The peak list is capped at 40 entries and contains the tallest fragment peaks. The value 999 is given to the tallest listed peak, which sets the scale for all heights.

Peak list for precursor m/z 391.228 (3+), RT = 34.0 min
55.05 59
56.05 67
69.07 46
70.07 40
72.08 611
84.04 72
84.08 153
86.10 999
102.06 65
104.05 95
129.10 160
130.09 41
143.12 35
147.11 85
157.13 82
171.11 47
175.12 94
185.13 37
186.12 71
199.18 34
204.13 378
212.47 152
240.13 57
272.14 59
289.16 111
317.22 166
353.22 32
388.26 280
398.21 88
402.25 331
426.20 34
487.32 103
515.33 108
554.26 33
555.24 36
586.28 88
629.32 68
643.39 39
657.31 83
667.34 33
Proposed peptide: QKGEELVALGK
Conf.: confident, 99%
Modified residues: none; Formula: C51H90N14O17; Calculated mass: 1170.6608 Da; Source protein: Late embryogenesis abundant protein (FTRO_0012200, A0A3F3GWU1); Organism: Fructobacillus tropaeoli
Marked peaks: V immonium at 72.08; E-H2O immonium at 84.04; K-NH3 immonium at 84.08; L/I immonium at 86.10; E immonium at 102.06; y1-H2O at 129.10; y1-NH3 at 130.09; int VA-CO at 143.12; y1 at 147.11; int AL-CO at 157.13; int VA at 171.11; int AL at 185.13; y2-H2O at 186.12; y2 at 204.13; b2-NH3 at 240.13; y3 at 317.22; y4 at 388.26; b4-NH3 at 426.20; y5 at 487.32; b5-H2O at 554.26; b5-NH3 at 555.24; b6-H2O at 667.34
Likely interfering peptide: RPGSMGAIINR (3+), giving y1 at 175.12; y2 at 289.16; b4 at 398.21; y3 at 402.25; y4 at 515.33; b6 at 586.28; y6 at 643.39; b7 at 657.31

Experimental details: Sample source (organism): Fructobacillus tropaeoli. The sample: strain: CRL 2034; material: cell-free extract; medium: MRSf; time: 24 h growth; extract: size-exclusion chromatography selenium peak fraction, trypsin digest. The enzyme used for digestion was trypsin. Data were collected with HCD fragmentation on Q Exactive HF.